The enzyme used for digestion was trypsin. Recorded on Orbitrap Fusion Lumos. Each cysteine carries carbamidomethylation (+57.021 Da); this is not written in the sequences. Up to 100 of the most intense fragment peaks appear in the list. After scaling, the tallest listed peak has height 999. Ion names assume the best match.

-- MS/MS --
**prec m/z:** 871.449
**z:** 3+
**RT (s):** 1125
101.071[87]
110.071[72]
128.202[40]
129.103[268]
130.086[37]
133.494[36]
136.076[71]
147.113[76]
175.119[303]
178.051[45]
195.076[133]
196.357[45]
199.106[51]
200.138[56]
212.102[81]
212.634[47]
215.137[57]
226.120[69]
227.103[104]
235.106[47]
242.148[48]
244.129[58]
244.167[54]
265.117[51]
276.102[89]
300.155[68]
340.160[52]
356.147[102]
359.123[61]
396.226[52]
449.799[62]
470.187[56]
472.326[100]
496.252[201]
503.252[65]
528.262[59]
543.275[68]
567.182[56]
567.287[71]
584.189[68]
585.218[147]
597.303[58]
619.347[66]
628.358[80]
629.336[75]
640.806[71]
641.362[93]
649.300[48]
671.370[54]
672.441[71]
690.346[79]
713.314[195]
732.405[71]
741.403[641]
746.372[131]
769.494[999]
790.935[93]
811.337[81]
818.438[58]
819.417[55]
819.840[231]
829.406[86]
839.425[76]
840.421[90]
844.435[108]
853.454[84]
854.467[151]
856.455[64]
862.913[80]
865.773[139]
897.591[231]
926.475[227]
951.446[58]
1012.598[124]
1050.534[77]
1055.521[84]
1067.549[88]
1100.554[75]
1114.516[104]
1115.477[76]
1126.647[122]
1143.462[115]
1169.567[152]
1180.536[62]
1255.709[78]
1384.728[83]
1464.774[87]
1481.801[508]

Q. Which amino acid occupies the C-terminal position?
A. Arginine, written R.

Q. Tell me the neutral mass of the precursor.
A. M = (m/z − 1.00728) × 3 = 2611.325 Da.

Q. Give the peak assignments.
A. 101.071 (a_1) | 175.119 (y_1) | 199.106 (int PT) | 212.102 (b_2-CH4SO) | 227.103 (int PE) | 244.129 (int KD) | 276.102 (b_2) | 300.155 (int DAL) | 340.160 (b_3-CH4SO) | 356.147 (int PEE) | 359.123 (int END) | 470.187 (int PEEN) | 472.326 (y_4) | 585.218 (int PEEND) | 619.347 (y_11-H2O 2+) | 628.358 (y_11 2+) | 672.441 (y_6) | 713.314 (int PEENDK) | 732.405 (y_13-H2O 2+) | 741.403 (y_13 2+) | 769.494 (y_7) | 790.935 (y_14 2+) | 865.773 (p-NH3 3+) | 897.591 (y_8) | 1067.549 (b_11-CH4SO) | 1114.516 (b_11-NH3) | 1126.647 (y_10) | 1255.709 (y_11) | 1384.728 (y_12) | 1464.774 (y_13-NH3) | 1481.801 (y_13)

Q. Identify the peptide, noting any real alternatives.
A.
  QM[+15.9949]QSGGKDALVPEENDKPTVIALR (99%)